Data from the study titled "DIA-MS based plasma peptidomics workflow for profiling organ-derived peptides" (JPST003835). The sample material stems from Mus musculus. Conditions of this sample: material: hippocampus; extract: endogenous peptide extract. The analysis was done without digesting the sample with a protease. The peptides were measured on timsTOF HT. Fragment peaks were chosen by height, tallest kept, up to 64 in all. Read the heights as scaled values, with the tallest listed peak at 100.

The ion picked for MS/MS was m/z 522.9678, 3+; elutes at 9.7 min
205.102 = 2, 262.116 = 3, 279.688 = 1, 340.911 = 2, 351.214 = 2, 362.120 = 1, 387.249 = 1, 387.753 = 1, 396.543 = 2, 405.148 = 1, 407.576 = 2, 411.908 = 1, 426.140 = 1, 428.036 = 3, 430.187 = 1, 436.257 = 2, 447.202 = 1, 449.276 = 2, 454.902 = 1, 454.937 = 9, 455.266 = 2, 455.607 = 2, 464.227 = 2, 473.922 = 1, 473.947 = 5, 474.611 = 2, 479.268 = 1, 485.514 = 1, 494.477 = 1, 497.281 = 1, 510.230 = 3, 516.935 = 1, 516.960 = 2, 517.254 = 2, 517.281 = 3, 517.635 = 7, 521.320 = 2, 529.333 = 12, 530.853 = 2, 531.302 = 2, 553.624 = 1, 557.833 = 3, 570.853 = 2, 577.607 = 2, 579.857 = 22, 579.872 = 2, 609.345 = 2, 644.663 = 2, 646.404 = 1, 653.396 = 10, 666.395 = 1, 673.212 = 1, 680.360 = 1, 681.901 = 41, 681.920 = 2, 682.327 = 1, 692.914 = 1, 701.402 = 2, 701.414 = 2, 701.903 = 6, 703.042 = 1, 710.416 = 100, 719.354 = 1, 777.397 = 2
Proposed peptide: FGGFTGARKSARKLA (99%)
Modifications: none
Elemental formula: C70H115N23O18
Error: +1.6 ppm
Intensity explained: 72%
Bond coverage: 7 of 14
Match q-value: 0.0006
Source protein: Prepronociceptin (Pnoc, Q64387)
Protein positions: 141-155
Organism: Mus musculus
Measured neutral mass: 1565.882 Da
Identified fragments: y5++ at 279.688, y7++ at 387.249, y10++ at 529.333, y11++ at 579.857, y12++ at 653.396, y13++ at 681.901, y13+++ at 454.937, y14++ at 710.416, y14+++ at 473.947, b3 at 262.116, b5 at 510.230, y11-H2O++ at 570.853, y14-H2O++ at 701.402, y14-NH3++ at 701.903, parent-H2O+++ at 516.960